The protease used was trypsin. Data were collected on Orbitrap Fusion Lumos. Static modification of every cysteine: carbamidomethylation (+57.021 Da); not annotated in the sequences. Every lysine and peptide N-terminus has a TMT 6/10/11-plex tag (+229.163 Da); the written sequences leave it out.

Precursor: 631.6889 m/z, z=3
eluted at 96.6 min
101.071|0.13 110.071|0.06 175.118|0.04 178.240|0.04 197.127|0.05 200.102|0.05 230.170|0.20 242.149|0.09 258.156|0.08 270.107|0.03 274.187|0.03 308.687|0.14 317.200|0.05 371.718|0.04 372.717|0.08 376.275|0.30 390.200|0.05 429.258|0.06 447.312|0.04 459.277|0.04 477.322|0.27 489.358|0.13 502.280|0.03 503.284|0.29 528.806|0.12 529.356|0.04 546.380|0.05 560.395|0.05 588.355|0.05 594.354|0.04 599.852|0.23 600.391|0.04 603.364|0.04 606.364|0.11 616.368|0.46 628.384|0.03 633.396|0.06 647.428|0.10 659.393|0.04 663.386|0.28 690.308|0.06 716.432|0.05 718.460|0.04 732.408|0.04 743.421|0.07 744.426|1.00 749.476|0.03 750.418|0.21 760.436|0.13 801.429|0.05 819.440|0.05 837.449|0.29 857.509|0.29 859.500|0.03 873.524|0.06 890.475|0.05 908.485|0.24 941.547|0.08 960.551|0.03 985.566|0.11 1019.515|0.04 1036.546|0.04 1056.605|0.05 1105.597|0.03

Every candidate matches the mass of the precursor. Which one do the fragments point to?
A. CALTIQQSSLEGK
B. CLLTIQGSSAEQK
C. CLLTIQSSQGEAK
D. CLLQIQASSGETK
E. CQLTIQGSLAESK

Chosen: D (CLLQIQASSGETK).

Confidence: very high
Assignments:
101.071  imm Q
200.102  int. QA
230.170  whole tag
242.149  int. LQ
376.275  y1
390.200  b1
477.322  y2
503.284  b2
588.355  y3-H2O
606.364  y3
616.368  b3
663.386  y4
716.432  a4
732.408  y5-H2O
743.421  y12-H2O^2+
744.426  b4
750.418  y5
819.440  y6-H2O
837.449  y6
857.509  b5
890.475  y7-H2O
908.485  y7
985.566  b6
1019.515  y8-NH3
1036.546  y8
1056.605  b7
Likely also present: TQTVTISDTASALK/3 at m/z 632.04, with b2 459.277, y2 489.358, y3 560.395, y4 647.428, b4 659.393, y5 718.460, b5 760.436, b6 873.524, b7 960.551